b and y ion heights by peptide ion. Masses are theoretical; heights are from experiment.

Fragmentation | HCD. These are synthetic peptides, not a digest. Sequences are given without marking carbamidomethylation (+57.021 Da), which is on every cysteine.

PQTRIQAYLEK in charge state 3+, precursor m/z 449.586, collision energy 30
147.1128 43 y1
226.1186 16 b2
242.1373 2 b4^2+
276.1554 13 y2
327.1663 2 b3
362.7086 10 b6^2+
389.2395 6 y3
398.2272 30 b7^2+
479.7589 27 b8^2+
483.2674 2 b4
510.7955 3 y8^2+
536.3009 7 b9^2+
552.3028 12 y4
561.3193 62 y9^2+
596.3515 2 b5
600.8222 3 b10^2+
623.3399 6 y5
625.3486 100 y10^2+
724.4100 5 b6
795.4471 15 b7
864.4825 2 y7
958.5105 19 b8
1071.5946 4 b9

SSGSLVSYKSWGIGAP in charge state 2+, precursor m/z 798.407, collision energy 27
116.0706 100 y1
187.1077 23 y2
232.0928 8 b3
244.1292 13 y3
319.1248 21 b4
432.2089 34 b5
531.2773 31 b6
687.3461 10 y7
978.5043 19 y9
1065.5364 54 y10
1164.6047 30 y11
1239.6005 21 b12
1352.6844 18 b13
1480.7430 21 b15

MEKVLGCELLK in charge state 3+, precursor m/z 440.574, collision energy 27
147.1128 36 y1
187.1441 1 y3^2+
244.6305 1 b4^2+
260.1969 18 y2
261.0904 14 b2
301.1725 3 b5^2+
329.6833 1 b6^2+
331.6807 9 y5^2+
360.1915 4 y6^2+
373.2809 16 y3
389.1853 5 b3
409.6986 2 b7^2+
416.7335 4 y7^2+
466.2677 1 y8^2+
474.2199 8 b8^2+
488.2537 18 b4
502.3235 22 y4
530.3152 62 y9^2+
587.3040 1 b10^2+
594.8365 100 y10^2+
601.3378 5 b5
658.3593 4 b6
662.3542 22 y5
719.3756 85 y6
818.3899 2 b7
832.4597 52 y7
931.5281 37 y8
947.4325 6 b8
1060.5166 4 b9

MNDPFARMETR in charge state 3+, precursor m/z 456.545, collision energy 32
175.1190 5 y1
246.0907 3 b2
276.1666 18 y2
346.6790 1 y5^2+
361.1176 2 b3
382.1976 2 y6^2+
405.2092 1 y3
455.7318 6 y7^2+
504.2582 100 y8^2+
536.2497 2 y4
561.7717 8 y9^2+
618.7932 22 y10^2+
692.3508 1 y5
763.3879 1 y6
1007.5091 1 y8

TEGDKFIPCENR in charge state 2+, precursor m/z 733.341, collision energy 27
231.0975 10 b2
403.1460 6 b4
531.2409 14 b5
532.2713 10 y8^2+
618.2955 20 y10^2+
675.2879 100 y5
678.3093 18 b6
788.3719 28 y6
791.3934 45 b7
935.4404 33 y7
1177.5194 7 b10

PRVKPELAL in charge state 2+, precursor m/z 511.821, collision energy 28
132.1019 8 y1
203.1390 17 y2
254.1611 7 b2
289.6923 2 b5^2+
316.2231 3 y3
353.2296 4 b3
354.2136 10 b6^2+
410.7556 74 b7^2+
446.2742 100 b8^2+
463.2951 1 y8^2+
481.3245 23 b4
542.3184 10 y5
707.4199 24 b6
769.4818 1 y7
820.5040 16 b7
891.5411 5 b8

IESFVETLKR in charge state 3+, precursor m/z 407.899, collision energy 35
152.1106 1 y2^2+
175.1190 34 y1
208.6526 1 y3^2+
243.1339 12 b2
259.1765 3 y4^2+
303.2139 10 y2
323.6978 4 y5^2+
330.1660 5 b3
373.2320 15 y6^2+
416.2980 13 y3
446.7662 8 y7^2+
477.2344 1 b4
490.2822 8 y8^2+
517.3456 52 y4
554.8035 1 y9^2+
646.3882 100 y5
745.4567 67 y6
892.5251 11 y7
979.5571 3 y8